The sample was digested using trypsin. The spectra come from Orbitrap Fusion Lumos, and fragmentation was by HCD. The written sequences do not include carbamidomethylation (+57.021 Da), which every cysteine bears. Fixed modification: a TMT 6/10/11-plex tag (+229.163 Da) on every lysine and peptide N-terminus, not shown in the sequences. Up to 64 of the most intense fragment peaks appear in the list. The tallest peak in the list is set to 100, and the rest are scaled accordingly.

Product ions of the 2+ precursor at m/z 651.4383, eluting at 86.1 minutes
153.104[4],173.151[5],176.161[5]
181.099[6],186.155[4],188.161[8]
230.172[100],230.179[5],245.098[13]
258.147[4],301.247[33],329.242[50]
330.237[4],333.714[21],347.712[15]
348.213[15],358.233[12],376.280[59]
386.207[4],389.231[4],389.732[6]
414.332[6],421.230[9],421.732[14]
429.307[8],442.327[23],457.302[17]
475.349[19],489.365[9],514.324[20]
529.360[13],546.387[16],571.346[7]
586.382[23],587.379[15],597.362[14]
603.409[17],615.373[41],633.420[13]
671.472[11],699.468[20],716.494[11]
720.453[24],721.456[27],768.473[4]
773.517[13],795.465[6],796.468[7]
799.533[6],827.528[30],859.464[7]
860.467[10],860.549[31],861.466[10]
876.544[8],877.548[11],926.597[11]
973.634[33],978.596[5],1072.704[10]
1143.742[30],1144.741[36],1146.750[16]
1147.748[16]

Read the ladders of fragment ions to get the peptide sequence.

The precursor, m/z 651.4383 with charge state 2+, has neutral mass 1300.862 Da.

y ladder, read from the C-terminal end, beginning with water plus a proton (19.018):
y1 376.280: +357.262 = K(+229.16)
y2 475.349: +99.069 = V
y3 603.409: +128.060 = Q
y4 716.494: +113.085 = L/I
y5 773.517: +57.023 = G
y6 860.549: +87.032 = S
y7 973.634: +113.085 = L/I
From: last y ion; to: whole peptide (MH+); difference: 328.24 = V with the terminal +229.16

The b series is read from the N-terminus and starts from a proton (1.007):
b1 329.242: +328.235 = V with the terminal +229.16
b2 442.327: +113.085 = L/I
b3 529.360: +87.033 = S
b4 586.382: +57.022 = G
b5 699.468: +113.086 = L/I
b6 827.528: +128.060 = Q
b7 926.597: +99.069 = V
Whole peptide (MH+, less water) minus the last b ion: 357.26 = K(+229.16)

VISGLQVK, calculated mass 1300.848 Da, is the peptide that was matched. Caveat: nothing in these steps tells L from I.

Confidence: very strong, 99%
Marked peaks:
whole tag	230.17
int. ISG	258.15
a1+	301.25
b1+	329.24
y1+	376.28
int. SGLQ	386.21
a2+	414.33
b2+	442.33
y2+	475.35
b3+	529.36
b4+	586.38
y3+	603.41
a5+	671.47
b5+	699.47
y4+	716.49
y5+	773.52
a6+	799.53
b6+	827.53
y6+	860.55
b7+	926.60
y7+	973.63